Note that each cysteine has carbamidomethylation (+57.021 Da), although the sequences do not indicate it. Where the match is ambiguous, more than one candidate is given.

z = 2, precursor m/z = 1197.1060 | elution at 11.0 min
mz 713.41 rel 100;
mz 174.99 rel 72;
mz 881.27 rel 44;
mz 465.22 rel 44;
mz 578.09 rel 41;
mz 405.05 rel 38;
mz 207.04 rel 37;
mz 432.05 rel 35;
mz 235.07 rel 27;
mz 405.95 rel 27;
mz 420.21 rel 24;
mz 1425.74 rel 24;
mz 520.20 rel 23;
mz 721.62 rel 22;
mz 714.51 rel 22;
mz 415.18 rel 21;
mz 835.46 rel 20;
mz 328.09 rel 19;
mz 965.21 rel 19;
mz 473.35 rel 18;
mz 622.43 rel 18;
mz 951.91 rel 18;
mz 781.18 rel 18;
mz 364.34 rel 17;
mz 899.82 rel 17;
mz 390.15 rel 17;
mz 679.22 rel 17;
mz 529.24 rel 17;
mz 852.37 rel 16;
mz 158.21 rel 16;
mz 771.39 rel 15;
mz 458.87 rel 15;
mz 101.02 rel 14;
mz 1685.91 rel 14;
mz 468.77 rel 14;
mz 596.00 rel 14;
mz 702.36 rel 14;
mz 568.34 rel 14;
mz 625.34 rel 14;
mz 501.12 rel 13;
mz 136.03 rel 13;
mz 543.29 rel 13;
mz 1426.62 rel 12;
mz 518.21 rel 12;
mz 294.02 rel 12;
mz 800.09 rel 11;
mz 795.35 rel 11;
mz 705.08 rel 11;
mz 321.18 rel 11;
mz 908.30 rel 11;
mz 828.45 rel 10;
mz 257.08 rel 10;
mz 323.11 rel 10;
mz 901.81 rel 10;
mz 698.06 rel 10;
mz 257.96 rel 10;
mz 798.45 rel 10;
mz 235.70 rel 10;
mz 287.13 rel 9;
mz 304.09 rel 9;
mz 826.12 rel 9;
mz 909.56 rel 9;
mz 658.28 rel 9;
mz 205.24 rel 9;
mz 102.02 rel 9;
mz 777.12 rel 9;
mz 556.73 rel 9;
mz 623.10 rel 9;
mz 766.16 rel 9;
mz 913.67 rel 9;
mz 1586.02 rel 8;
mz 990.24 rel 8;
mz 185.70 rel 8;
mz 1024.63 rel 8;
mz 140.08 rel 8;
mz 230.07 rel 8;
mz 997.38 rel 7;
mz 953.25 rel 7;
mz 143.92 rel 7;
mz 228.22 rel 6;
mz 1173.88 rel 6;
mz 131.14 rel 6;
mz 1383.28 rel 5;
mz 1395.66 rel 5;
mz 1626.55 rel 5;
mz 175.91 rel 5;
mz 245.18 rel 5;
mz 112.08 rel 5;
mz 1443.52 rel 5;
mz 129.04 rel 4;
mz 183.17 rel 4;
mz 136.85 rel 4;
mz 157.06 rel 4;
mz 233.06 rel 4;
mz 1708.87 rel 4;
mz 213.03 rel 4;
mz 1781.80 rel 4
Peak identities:
mz,ion
136.03,Y immonium
157.06,y1-H2O
174.99,y1
207.04,a2
235.07,b2
328.09,y3-NH3
364.34,b3
415.18,y4-NH3
432.05,y4
465.22,b4
568.34,a5
578.09,b5-H2O
596.00,b5
713.41,y7
714.51,y7 iso1
771.39,y15(2+)
777.12,b8-H2O
795.35,b8
800.09,y16(2+)
835.46,y17(2+)
852.37,b9
899.82,y19(2+)
909.56,y9-NH3
965.21,y20(2+)
1425.74,y14-NH3
1426.62,y14-NH3 iso1
1708.87,y18-H2O
Putative peptide: AYETMAGAGVPFSANGRPLASGIR 99%
Modifications: none | Precursor error: +0.7 ppm | Bonds covered: 10 of 23 | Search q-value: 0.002

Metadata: The protease used was trypsin. Source instrument: Orbitrap Fusion Lumos. Fragment m/z values are accurate only to about 0.5.